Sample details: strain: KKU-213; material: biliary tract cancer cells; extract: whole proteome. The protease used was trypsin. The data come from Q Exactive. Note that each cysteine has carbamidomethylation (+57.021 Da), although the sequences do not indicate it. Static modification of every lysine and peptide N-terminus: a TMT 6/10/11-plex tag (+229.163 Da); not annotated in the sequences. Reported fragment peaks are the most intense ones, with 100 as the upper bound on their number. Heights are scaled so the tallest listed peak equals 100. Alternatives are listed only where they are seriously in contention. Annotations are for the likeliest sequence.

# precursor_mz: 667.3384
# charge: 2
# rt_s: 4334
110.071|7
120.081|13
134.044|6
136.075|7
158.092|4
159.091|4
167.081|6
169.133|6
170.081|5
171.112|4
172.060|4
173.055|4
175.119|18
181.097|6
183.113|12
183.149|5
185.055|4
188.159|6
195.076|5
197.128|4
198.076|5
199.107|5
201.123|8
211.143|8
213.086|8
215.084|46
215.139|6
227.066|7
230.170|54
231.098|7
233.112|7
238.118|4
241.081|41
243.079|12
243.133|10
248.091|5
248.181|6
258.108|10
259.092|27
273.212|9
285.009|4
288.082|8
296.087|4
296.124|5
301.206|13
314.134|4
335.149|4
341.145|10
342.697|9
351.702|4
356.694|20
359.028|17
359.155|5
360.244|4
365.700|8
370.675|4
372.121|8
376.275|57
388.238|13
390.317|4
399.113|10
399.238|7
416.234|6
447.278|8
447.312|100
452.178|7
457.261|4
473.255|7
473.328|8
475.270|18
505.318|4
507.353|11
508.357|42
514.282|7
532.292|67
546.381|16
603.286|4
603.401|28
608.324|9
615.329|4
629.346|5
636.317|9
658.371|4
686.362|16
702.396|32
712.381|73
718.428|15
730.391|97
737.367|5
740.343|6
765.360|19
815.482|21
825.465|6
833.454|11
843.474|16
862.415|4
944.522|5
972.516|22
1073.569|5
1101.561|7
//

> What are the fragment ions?
b6 730.39, b6-H2O 712.38, b4 532.29, tag ion 230.17, a6 702.40, b8 972.52, a7 815.48, b3 475.27, b7 843.47, b2 388.24, b1 301.21, a1 273.21, a3 447.28, y2 233.11, b9 1101.56, b4-H2O 514.28, b7-H2O 825.47, y1 134.04, a9 1073.57, b5 629.35, a8 944.52, b3-H2O 457.26, a2 360.24

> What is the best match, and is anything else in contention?
ASSGPTIEEVD
Est. probability: 99%

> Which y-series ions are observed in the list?
y1 and y2.

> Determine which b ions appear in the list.
b1, b2, b3, b4, b5, b6, b7, b8 and b9.

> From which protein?
Heat shock cognate 71 kDa protein (HSPA8, P11142), residues 636 to 646.

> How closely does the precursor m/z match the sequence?
m/z calculated: 667.3379. Resulting error: +0.8 ppm.